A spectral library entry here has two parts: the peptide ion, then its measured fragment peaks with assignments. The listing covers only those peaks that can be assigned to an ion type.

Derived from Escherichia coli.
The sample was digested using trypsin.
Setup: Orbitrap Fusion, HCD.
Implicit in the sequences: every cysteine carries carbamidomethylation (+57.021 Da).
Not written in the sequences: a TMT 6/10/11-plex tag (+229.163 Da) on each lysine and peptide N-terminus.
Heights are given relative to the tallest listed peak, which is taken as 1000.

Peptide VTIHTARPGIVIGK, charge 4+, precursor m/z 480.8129
<pre>
110.071 = 255 [imm(H)]
301.250 = 53 [a1]
329.245 = 144 [b1]
340.721 = 58 [b4^2+]
376.282 = 146 [y1]
388.237 = 56 [b9^3+]
430.293 = 364 [b2]
433.303 = 1000 [y2]
496.302 = 85 [b7-NH3^2+]
504.814 = 95 [b7^2+]
515.382 = 92 [a3]
525.366 = 62 [b3-H2O]
543.377 = 291 [b3]
546.388 = 427 [y3]
570.380 = 142 [y9^2+]
573.340 = 71 [b9-NH3^2+]
581.852 = 250 [b9^2+]
620.904 = 483 [y10^2+]
629.388 = 95 [b10-H2O^2+]
638.394 = 479 [b10^2+]
645.456 = 67 [y4]
680.430 = 54 [b4]
687.928 = 197 [b11^2+]
689.433 = 115 [y11^2+]
912.614 = 64 [y7]
</pre>
Certainty: 99%

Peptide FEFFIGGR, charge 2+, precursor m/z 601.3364
<pre>
120.081 = 293 [imm(F)]
158.092 = 289 [y1-NH3]
175.119 = 389 [y1]
215.114 = 109 [y2-NH3]
272.135 = 304 [y3-NH3]
277.118 = 80 [internal EF]
289.162 = 135 [y3]
349.250 = 152 [a1]
377.245 = 230 [b1]
385.219 = 109 [y4-NH3]
402.246 = 108 [y4]
424.187 = 105 [internal EFF]
478.293 = 115 [a2]
506.287 = 518 [b2]
549.314 = 136 [y5]
592.330 = 148 [precursor-H2O^2+]
625.361 = 115 [a3]
653.356 = 779 [b3]
696.382 = 451 [y6]
772.429 = 233 [a4]
800.424 = 1000 [b4]
825.425 = 357 [y7]
913.508 = 255 [b5]
970.528 = 195 [b6]
1027.549 = 90 [b7]
</pre>
Certainty: 99%